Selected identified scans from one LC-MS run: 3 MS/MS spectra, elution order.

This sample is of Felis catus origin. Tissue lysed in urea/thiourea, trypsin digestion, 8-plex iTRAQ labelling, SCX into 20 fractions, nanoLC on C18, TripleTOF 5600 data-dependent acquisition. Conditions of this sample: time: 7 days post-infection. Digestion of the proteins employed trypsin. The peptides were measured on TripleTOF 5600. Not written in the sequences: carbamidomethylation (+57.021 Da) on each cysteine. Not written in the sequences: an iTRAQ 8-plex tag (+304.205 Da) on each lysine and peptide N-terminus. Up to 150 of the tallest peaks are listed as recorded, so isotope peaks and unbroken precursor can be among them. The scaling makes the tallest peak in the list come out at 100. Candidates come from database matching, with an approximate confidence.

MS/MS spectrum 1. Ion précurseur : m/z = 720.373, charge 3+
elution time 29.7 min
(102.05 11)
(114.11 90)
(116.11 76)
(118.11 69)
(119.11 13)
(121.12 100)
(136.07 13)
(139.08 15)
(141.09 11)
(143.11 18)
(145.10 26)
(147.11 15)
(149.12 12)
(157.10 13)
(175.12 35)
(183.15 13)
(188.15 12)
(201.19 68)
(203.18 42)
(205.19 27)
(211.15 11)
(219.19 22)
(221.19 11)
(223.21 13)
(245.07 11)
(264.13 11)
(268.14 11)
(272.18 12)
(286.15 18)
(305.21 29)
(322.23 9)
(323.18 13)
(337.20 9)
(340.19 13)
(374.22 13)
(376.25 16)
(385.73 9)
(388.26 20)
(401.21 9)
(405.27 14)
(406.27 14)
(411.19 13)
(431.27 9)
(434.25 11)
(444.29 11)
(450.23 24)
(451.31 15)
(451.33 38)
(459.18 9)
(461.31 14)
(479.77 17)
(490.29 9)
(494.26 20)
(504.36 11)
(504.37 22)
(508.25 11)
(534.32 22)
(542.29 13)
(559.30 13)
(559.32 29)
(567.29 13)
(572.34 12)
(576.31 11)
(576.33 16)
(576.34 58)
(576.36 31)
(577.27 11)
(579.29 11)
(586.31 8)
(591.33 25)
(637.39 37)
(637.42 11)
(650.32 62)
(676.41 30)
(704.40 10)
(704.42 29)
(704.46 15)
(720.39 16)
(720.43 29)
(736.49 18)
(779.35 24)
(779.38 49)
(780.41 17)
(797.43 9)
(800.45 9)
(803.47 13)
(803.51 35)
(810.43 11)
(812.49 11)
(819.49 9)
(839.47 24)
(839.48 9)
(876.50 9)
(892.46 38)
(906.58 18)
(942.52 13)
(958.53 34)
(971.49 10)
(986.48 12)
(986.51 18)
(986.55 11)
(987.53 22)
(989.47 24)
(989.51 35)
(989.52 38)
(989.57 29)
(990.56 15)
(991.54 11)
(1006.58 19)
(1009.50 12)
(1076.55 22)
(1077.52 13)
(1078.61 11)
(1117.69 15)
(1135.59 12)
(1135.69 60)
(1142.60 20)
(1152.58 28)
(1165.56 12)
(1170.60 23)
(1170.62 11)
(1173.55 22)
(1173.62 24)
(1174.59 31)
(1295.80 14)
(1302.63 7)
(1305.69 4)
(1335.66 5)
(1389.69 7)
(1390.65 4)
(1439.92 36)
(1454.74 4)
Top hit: RDPPSEPSPLEAEFQR
Confidence in the match: 0.99
Alternative assignments: none
Fragment annotation: 175.12 [y(1)]; 579.29 [y(4)]; 650.32 [y(5)]; 779.38 [y(6)]; 892.46 [y(7)]; 989.51 [y(8)]; 1076.55 [y(9)]; 1302.63 [y(11)]; 1389.69 [y(12)]; 461.31 [b(1)]; 576.34 [b(2)]; 337.20 [b(3)++]; 385.73 [b(4)++]; 986.51 [b(6)]; 542.29 [b(7)++]; 1170.60 [b(8)]; 286.15 [y(2)-NH3]; 971.49 [y(8)-H2O]; 559.32 [b(2)-NH3]; 839.47 [b(5)-H2O]; 1152.58 [b(8)-H2O]; 958.53 [a(6)]; 340.19 [internal PLE]; 411.19 [internal PPSE]; 114.11 [reporter ion]; 116.11 [reporter ion]; 118.11 [reporter ion]; 119.11 [reporter ion]; 121.12 [reporter ion]

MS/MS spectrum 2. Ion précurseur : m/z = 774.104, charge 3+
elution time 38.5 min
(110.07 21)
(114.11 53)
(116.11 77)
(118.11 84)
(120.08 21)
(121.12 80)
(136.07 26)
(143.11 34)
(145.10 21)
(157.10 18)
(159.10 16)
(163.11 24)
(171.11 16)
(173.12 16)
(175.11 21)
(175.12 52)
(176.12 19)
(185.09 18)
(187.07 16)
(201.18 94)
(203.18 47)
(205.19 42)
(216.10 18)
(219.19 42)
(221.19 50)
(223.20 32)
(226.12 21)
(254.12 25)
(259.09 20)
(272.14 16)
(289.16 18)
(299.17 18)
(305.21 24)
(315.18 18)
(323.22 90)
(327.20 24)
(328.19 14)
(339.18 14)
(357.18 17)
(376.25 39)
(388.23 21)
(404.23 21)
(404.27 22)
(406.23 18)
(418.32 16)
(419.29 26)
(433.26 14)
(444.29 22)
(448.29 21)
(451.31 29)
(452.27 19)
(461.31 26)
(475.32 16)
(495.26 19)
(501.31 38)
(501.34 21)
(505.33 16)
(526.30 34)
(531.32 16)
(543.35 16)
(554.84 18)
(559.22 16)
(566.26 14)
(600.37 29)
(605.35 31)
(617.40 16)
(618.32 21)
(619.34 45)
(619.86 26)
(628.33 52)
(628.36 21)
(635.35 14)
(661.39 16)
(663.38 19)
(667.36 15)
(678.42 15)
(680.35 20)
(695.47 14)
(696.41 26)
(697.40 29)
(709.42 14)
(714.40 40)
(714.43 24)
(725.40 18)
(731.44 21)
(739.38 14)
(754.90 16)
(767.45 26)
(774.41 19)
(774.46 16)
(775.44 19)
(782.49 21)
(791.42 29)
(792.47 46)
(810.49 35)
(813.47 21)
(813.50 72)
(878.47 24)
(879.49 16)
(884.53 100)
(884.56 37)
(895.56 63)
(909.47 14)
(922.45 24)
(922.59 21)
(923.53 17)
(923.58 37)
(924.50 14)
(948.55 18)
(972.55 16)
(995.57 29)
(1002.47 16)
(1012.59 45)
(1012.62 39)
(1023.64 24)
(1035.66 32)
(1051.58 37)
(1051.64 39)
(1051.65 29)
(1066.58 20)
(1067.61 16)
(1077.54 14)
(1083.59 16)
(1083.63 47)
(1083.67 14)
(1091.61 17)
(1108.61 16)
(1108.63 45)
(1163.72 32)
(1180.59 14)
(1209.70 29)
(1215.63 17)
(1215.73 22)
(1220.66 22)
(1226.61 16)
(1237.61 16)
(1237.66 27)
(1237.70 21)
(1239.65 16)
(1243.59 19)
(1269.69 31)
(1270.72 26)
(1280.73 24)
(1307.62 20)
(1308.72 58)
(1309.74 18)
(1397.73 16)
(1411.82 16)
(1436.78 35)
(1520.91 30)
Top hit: RVYSLQGEAQAVNVLVNR
Confidence in the match: 0.99
Alternative assignments: none
Fragment annotation: 175.12 [y(1)]; 289.16 [y(2)]; 388.23 [y(3)]; 501.31 [y(4)]; 600.37 [y(5)]; 714.43 [y(6)]; 813.50 [y(7)]; 884.53 [y(8)]; 1012.59 [y(9)]; 1083.63 [y(10)]; 1269.69 [y(12)]; 635.35 [y(12)++]; 1397.73 [y(13)]; 461.31 [b(1)]; 810.49 [b(4)]; 923.58 [b(5)]; 1108.63 [b(7)]; 1237.70 [b(8)]; 619.34 [b(8)++]; 1308.72 [b(9)]; 1436.78 [b(10)]; 272.14 [y(2)-NH3]; 697.40 [y(6)-NH3]; 995.57 [y(9)-NH3]; 543.35 [b(2)-NH3]; 792.47 [b(4)-H2O]; 1091.61 [b(7)-NH3]; 1220.66 [b(8)-NH3]; 895.56 [a(5)]; 1280.73 [a(9)]; 327.20 [internal NVL]; 136.07 [Y immonium]; 114.11 [reporter ion]; 116.11 [reporter ion]; 118.11 [reporter ion]; 121.12 [reporter ion]

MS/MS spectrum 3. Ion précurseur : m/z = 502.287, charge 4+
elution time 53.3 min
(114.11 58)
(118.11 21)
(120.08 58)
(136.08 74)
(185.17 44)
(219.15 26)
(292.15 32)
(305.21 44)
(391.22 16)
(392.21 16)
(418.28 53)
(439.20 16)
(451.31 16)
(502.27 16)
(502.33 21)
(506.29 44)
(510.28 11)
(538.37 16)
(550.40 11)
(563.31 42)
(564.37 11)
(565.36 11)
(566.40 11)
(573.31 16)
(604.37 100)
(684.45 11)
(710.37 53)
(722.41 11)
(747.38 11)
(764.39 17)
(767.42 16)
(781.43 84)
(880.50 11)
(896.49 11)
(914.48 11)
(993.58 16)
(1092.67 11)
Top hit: LADYFVLVAFGPHPR
Confidence in the match: 0.99
Alternative assignments: none
Fragment annotation: 506.29 [y(4)]; 563.31 [y(5)]; 710.37 [y(6)]; 781.43 [y(7)]; 391.22 [y(7)++]; 880.50 [y(8)]; 993.58 [y(9)]; 604.37 [b(3)]; 767.42 [b(4)]; 914.48 [b(5)]; 392.21 [y(3)-NH3]; 764.39 [y(7)-NH3]; 896.49 [b(5)-H2O]; 136.08 [Y immonium]; 114.11 [reporter ion]; 118.11 [reporter ion]